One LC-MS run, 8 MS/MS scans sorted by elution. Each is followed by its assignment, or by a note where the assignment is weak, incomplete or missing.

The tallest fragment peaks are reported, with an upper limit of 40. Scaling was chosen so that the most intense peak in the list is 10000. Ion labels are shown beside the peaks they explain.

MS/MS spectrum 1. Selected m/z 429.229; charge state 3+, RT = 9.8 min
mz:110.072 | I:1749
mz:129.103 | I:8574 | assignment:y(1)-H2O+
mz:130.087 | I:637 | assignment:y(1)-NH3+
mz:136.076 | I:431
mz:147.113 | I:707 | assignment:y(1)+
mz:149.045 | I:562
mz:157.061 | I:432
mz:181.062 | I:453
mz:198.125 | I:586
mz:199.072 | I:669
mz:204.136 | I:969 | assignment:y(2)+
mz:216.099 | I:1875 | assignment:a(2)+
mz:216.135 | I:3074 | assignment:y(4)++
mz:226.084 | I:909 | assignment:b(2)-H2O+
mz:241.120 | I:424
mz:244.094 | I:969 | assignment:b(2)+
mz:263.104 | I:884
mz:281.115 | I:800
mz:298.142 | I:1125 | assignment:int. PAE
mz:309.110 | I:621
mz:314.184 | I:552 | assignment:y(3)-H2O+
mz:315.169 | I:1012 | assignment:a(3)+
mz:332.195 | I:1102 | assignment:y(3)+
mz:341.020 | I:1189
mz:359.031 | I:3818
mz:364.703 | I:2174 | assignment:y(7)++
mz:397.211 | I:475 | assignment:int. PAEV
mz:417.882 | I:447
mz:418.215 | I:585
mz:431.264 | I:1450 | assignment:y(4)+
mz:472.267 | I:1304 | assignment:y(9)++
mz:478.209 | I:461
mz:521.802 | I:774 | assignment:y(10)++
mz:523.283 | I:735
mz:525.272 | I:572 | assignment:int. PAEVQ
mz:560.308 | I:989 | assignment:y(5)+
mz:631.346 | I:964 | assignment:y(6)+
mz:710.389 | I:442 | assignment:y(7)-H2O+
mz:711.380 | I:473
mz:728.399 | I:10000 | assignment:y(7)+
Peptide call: NEVSKPAEVQGK 0.99
Explained intensity: 73%
Protein: Protein salvador homolog 1 (SAV1, Q9H4B6)

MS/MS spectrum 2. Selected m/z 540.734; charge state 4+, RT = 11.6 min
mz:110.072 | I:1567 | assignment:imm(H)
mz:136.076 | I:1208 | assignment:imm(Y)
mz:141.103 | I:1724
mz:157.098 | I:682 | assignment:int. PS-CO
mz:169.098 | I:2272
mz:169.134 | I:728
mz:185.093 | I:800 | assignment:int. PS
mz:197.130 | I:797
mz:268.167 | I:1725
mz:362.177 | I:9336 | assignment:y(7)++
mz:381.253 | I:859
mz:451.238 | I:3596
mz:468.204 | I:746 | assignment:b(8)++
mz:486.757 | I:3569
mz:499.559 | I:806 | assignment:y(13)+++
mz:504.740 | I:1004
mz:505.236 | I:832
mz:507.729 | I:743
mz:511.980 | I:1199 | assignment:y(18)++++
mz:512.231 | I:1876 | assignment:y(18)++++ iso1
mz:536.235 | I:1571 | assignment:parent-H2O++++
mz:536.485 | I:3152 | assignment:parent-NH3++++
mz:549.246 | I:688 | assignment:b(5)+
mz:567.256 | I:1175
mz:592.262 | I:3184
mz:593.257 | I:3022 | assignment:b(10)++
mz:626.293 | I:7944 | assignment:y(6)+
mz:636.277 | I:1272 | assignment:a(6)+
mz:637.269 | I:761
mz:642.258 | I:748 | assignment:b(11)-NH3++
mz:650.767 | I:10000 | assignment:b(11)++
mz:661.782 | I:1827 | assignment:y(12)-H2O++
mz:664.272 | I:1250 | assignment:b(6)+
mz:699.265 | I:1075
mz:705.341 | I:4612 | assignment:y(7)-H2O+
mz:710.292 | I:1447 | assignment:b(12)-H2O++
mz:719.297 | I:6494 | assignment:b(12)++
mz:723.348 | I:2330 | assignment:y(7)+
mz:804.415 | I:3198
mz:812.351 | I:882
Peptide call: DGYGRDRDYSDHPSGGSYR 0.90
Explained intensity: 70%

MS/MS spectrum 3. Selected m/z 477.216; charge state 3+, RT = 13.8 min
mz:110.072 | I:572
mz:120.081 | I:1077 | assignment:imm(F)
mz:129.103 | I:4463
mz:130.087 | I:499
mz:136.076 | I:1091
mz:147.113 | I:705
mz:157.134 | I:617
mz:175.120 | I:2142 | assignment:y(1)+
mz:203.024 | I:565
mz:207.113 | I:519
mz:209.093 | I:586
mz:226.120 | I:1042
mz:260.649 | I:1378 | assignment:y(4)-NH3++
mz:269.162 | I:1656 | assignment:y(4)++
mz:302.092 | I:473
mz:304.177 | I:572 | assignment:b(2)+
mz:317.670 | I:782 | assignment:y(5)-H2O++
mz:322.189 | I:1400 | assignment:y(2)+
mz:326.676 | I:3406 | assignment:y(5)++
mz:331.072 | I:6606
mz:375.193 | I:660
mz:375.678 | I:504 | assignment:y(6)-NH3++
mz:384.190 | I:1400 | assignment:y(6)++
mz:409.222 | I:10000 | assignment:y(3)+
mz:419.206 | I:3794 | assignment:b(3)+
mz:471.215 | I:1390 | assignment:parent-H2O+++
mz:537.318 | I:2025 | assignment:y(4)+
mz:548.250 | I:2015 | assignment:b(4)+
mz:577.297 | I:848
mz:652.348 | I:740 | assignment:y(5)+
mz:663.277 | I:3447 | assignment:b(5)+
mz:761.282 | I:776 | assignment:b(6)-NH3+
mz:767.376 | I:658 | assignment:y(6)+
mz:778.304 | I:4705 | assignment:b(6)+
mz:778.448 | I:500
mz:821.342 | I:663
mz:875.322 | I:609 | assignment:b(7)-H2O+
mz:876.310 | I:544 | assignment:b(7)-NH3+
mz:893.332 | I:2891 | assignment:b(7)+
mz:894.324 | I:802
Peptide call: RFDEDDDKSFR 0.99
Explained intensity: 69%
Protein: Liprin-alpha-1 (PPFIA1, Q13136)

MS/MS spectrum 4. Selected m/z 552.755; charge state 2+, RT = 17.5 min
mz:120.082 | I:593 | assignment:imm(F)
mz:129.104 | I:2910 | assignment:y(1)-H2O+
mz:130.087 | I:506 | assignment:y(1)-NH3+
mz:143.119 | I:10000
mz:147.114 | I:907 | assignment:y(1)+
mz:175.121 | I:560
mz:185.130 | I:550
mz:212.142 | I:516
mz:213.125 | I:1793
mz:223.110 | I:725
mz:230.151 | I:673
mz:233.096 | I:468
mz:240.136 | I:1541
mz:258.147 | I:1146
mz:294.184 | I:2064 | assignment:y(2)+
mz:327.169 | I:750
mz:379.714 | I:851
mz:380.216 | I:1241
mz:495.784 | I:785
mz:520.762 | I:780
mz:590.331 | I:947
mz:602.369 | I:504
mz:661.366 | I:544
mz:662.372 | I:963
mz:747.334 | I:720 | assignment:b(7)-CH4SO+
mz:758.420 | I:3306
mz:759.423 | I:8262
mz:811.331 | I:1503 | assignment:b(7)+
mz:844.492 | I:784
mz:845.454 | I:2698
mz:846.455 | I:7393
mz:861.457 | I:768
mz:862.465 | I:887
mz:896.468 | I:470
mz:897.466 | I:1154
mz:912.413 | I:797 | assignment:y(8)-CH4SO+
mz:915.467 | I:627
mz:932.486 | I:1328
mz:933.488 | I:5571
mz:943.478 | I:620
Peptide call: KAM(+15.99)FDSDFK 0.90
Explained intensity: 14%
Protein: PCI domain-containing protein 2 (PCID2, Q5JVF3)

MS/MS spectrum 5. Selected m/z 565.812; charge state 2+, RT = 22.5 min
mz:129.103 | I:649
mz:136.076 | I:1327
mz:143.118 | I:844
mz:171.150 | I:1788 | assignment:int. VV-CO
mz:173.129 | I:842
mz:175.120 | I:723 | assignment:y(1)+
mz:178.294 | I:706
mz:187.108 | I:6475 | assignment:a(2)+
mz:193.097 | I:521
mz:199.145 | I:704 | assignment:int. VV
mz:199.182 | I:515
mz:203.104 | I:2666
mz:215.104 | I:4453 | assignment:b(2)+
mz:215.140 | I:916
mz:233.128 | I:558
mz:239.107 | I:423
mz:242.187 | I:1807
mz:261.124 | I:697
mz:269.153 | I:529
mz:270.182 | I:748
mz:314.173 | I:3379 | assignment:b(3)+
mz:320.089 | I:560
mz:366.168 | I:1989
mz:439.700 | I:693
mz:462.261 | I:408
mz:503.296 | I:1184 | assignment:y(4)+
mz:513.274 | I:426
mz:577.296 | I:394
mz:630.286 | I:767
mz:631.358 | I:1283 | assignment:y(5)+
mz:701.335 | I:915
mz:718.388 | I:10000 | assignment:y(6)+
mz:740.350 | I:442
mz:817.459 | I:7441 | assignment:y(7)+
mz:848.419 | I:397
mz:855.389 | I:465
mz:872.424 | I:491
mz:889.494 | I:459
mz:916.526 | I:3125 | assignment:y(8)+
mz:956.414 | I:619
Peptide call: DVVVSQSQLR 0.99
Explained intensity: 64%
Protein: Cytosolic 5'-nucleotidase 1A (NT5C1A, Q9BXI3)

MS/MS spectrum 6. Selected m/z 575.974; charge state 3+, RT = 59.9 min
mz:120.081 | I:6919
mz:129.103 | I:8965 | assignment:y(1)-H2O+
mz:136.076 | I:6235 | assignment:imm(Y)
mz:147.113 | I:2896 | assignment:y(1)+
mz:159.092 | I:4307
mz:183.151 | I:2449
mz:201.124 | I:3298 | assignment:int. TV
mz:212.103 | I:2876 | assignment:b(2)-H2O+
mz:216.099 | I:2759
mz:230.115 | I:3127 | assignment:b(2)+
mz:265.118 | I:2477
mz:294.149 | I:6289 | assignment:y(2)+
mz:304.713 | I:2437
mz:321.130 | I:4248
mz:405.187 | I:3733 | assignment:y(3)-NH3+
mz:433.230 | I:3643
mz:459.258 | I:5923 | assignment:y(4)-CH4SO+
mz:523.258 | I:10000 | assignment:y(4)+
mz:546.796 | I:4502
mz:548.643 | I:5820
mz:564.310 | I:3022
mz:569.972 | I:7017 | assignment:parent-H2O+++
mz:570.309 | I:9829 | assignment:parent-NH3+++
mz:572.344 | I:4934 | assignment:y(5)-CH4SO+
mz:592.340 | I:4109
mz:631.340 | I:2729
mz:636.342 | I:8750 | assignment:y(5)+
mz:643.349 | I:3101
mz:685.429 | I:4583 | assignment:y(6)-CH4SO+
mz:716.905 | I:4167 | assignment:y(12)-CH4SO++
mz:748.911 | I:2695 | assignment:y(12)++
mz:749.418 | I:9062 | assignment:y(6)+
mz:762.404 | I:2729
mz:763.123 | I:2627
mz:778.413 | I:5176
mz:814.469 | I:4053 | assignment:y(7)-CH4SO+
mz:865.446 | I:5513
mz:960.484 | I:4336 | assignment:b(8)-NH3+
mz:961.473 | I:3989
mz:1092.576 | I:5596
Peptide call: QTVLDKYELLTQM(+15.99)K 0.90
Explained intensity: 59%
Protein: Vacuolar protein sorting-associated protein 37A (VPS37A, Q8NEZ2)

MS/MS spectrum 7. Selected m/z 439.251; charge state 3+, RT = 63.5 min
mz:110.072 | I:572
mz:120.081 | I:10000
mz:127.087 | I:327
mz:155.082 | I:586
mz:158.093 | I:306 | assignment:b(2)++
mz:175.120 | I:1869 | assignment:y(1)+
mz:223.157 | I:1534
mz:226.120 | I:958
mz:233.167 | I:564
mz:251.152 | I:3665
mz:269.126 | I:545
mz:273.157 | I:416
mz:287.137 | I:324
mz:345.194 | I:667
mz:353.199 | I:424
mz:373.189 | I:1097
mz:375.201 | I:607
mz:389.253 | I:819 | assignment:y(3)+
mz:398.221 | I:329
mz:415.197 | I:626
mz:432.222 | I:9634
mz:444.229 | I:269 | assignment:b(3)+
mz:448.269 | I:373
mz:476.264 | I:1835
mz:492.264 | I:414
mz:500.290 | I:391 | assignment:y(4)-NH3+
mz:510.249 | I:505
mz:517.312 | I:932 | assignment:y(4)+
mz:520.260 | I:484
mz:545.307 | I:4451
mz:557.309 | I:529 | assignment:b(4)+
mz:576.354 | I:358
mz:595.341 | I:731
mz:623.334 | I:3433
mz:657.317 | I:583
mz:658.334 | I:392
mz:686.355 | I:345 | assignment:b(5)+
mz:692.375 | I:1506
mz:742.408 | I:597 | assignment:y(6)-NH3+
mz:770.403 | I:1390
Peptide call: KWEIELQTLR 0.90
Explained intensity: 11%
Protein: Homer protein homolog 2 (HOMER2, Q9NSB8)
Likely interfering peptide: HLPGAFFLGAER, 3+, precursor 438.90. Ions: b(2)+ at 251.152 | y(3)+ at 375.201 | y(4)+ at 432.222 | b(5)+ at 476.264 | y(5)+ at 545.307 | b(6)+ at 623.334 | y(6)+ at 692.375 | b(7)+ at 770.403

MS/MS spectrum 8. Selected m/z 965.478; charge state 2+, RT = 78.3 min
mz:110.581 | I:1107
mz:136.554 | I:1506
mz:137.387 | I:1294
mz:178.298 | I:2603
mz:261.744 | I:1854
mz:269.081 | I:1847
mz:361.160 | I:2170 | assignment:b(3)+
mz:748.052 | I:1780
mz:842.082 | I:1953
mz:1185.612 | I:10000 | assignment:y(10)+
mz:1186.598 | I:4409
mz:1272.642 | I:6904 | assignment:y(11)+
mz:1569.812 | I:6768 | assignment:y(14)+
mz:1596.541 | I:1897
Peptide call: VNM(+15.99)PSLSPAELWQATNR 0.60

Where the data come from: Species of origin: Homo sapiens. Proteolysis was carried out with trypsin. Measured on LTQ Orbitrap (HCD).